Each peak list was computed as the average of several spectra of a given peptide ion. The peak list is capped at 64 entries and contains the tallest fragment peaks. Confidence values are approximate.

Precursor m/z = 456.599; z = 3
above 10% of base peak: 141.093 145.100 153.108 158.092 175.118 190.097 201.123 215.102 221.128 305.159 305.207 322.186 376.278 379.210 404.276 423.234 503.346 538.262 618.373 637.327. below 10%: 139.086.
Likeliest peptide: (+304.21)-VVDIVDTFR (very high)
Modifications: an iTRAQ 8-plex tag on the N-terminus; Formula: C55[13C]7H102N15[15N]O18; Monoisotopic mass: 1366.7763 Da; Bond coverage: 8 of 8; Species: Arabidopsis thaliana
Fragment annotation:
ion	m/z
y1	175.118
y2	322.186
y3	423.234
y4	538.262
y5	637.327
b1	404.276
b2	503.346
b3	618.373
y1-NH3	158.092
y2-NH3	305.159
int(VD)	215.102
intact tag	305.207

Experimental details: Species of origin: Arabidopsis thaliana. Fragmentation method: HCD.